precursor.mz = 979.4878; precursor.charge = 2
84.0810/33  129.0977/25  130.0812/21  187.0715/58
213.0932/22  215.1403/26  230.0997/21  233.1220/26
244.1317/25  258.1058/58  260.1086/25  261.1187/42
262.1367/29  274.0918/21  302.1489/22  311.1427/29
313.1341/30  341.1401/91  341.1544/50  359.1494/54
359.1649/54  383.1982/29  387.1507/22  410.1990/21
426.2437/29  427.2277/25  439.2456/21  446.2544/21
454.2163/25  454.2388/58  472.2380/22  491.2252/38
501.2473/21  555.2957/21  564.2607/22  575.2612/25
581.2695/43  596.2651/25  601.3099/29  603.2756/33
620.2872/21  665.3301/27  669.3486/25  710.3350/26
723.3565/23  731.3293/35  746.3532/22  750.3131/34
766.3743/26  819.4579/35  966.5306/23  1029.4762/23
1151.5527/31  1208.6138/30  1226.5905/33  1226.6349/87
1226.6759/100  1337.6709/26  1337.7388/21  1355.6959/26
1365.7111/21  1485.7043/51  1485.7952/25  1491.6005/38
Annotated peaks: 341.1401 -> b4-H2O, 1226.6349 -> y11, 187.0715 -> b2, 258.1058 -> b3, 359.1494 -> b4, 1485.7043 -> y13, 731.3293 -> b7, 819.4579 -> y8, 84.0810 -> Imm-K-NH3, 603.2756 -> b6, 1208.6138 -> y11-H2O, 1337.6709 -> y12-NH3, 596.2651 -> int PYFTS, 669.3486 -> y12-NH3²⁺, 966.5306 -> y9, 472.2380 -> b5
Peptide call: DAATIMQPYFTSNGLVTK picked at isotope +1
Confidence: 90%
Modifications: none; Chemical formula: C87H137N21O28S; Share of listed intensity explained: 33%; Precursor neutral mass: 1956.961 Da (M+1 peak); Residues whose order the peaks leave open: D1-A2, P8-Y9, T11-K18

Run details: Material from Homo sapiens was analysed. Proteins were proteolysed with trypsin. Spectra from TripleTOF 5600.